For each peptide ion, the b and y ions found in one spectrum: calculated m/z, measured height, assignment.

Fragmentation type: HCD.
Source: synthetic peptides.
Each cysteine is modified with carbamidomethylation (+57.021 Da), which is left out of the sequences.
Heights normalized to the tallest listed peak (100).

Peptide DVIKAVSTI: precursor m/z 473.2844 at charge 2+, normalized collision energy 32
132.102[100] y1 / 215.103[67] b2 / 233.150[49] y2 / 320.182[4] y3 / 328.187[20] b3
456.282[9] b4 / 527.319[38] b5 / 618.382[29] y6 / 626.387[31] b6 / 713.419[13] b7
731.466[56] y7 / 814.467[4] b8

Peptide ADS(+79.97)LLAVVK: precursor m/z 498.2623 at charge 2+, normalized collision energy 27
147.113[33] y1 / 187.071[40] b2 / 246.181[37] y2 / 265.189[2] y5^2 / 345.250[21] y3
354.070[13] b3 / 416.287[66] y4 / 462.744[8] y8^2 / 467.154[1] b4 / 529.371[100] y5
580.238[2] b5 / 642.455[29] y6 / 651.275[3] b6 / 750.343[2] b7 / 809.453[42] y7
924.480[11] y8

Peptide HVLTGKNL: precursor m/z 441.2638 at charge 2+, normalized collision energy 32
132.102[27] y1 / 237.135[100] b2 / 246.145[16] y2 / 318.695[6] b6^2 / 350.219[19] b3
374.240[7] y3 / 375.716[16] b7^2 / 431.261[9] y4 / 451.266[10] b4 / 508.288[17] b5
532.309[15] y5 / 636.383[25] b6 / 645.393[18] y6 / 744.461[8] y7

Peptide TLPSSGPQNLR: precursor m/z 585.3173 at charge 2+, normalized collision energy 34
175.119[9] y1 / 215.139[12] b2 / 288.203[4] y2 / 314.182[9] y5^2 / 342.693[6] y6^2
386.209[3] y7^2 / 402.246[6] y3 / 429.725[2] y8^2 / 478.251[68] y9^2 / 530.305[4] y4
627.357[24] y5 / 684.379[38] y6 / 771.411[80] y7 / 858.443[95] y8 / 955.496[100] y9

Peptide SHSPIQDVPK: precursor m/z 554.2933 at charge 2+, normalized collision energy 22
147.113[3] y1 / 225.098[100] b2 / 244.166[38] y2 / 312.130[45] b3 / 343.234[15] y3
383.180[1] b7^2 / 442.248[1] y8^2 / 458.261[2] y4 / 510.777[10] y9^2 / 522.267[2] b5
586.320[2] y5 / 650.326[1] b6 / 765.353[12] b7 / 796.456[51] y7 / 864.421[23] b8
883.488[68] y8

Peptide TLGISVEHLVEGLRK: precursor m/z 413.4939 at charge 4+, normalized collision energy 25
215.139[9] b2 / 237.163[1] y4^2 / 422.910[6] y11^3 / 460.605[2] y12^3 / 473.319[4] y4
476.290[8] y8^2 / 479.612[5] y13^3 / 517.307[2] y14^3 / 540.812[10] y9^2 / 590.346[9] y10^2
602.362[6] y5 / 633.862[100] y11^2 / 690.404[2] y12^2 / 701.430[6] y6 / 718.915[6] y13^2
814.515[4] y7 / 951.573[1] y8 / 1080.616[1] y9

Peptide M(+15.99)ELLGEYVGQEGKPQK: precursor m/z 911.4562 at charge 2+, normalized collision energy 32
147.113[4] y1 / 275.171[3] y2 / 277.085[66] b2 / 372.224[46] y3 / 390.169[100] b3
500.319[6] y4 / 503.253[11] b4 / 557.341[16] y5 / 560.275[5] b5 / 631.822[3] y11^2
660.333[8] y12^2 / 686.383[9] y6 / 689.317[5] b6 / 716.875[9] y13^2 / 773.417[12] y14^2
814.442[3] y7 / 852.381[6] b7 / 871.463[44] y8 / 951.449[4] b8 / 970.532[21] y9
1133.595[30] y10 / 1262.638[11] y11 / 1319.659[73] y12 / 1432.743[27] y13 / 1450.688[2] b13
1545.827[8] y14 / 1674.870[2] y15

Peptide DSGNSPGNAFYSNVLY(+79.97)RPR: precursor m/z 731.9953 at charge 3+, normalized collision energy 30
175.119[1] y1 / 203.066[9] b2 / 260.088[2] b3 / 272.172[3] y2 / 374.131[6] b4
392.697[2] y5^2 / 428.273[2] y3 / 461.163[14] b5 / 499.253[2] y7^2 / 542.769[4] y8^2
624.300[8] y9^2 / 671.302[10] y4 / 697.834[12] y10^2 / 733.353[13] y11^2 / 784.387[15] y5
790.375[11] y12^2 / 818.885[32] y13^2 / 867.412[100] y14^2 / 883.455[3] y6 / 910.928[20] y15^2
967.949[4] y16^2 / 996.460[8] y17^2 / 997.498[4] y7 / 1084.530[7] y8 / 1247.593[5] y9
1394.662[2] y10

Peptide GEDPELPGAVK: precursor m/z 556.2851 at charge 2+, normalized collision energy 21
147.113[4] y1 / 187.071[25] b2 / 246.181[2] y2 / 302.098[33] b3 / 399.151[3] b4
405.740[100] y8^2 / 463.253[68] y9^2 / 471.293[26] y5 / 528.194[3] b5 / 584.377[7] y6
641.278[13] b6 / 713.419[5] y7 / 738.330[2] b7 / 810.472[54] y8 / 866.389[2] b9
925.499[24] y9 / 965.457[3] b10

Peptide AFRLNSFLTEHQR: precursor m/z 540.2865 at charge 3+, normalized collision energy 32
175.119[18] y1 / 219.113[4] b2 / 220.622[12] y3^2 / 285.143[5] y4^2 / 303.178[16] y2
335.667[19] y5^2 / 345.190[4] b6^2 / 375.214[3] b3 / 392.209[12] y6^2 / 418.724[5] b7^2
440.236[40] y3 / 509.259[3] y8^2 / 569.279[38] y4 / 602.341[9] b5 / 622.823[3] y10^2
670.327[100] y5 / 689.373[51] b6 / 774.408[7] y12^2 / 783.411[36] y6 / 836.441[53] b7
930.479[4] y7 / 949.525[14] b8 / 1179.616[4] b10

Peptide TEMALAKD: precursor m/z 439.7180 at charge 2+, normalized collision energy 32
134.045[4] y1 / 231.098[100] b2 / 262.140[64] y2 / 333.177[46] y3 / 362.138[10] b3
433.175[5] b4 / 446.261[25] y4 / 517.298[37] y5 / 546.259[5] b5 / 648.339[48] y6
777.381[8] y7

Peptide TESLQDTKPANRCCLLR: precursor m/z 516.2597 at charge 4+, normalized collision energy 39
175.119[20] y1 / 231.098[14] b2 / 288.203[2] y2 / 318.130[3] b3 / 387.199[1] y9^3
429.897[1] y10^3 / 439.228[1] y6^2 / 463.580[1] y11^3 / 496.250[3] y7^2 / 531.768[8] y8^2
544.608[2] y13^3 / 559.272[2] b5 / 561.318[2] y4 / 580.295[100] y9^2 / 582.303[1] y14^3
611.314[1] y15^3 / 644.342[14] y10^2 / 694.866[43] y11^2 / 721.348[6] y5 / 752.380[36] y12^2
816.409[30] y13^2 / 872.951[2] y14^2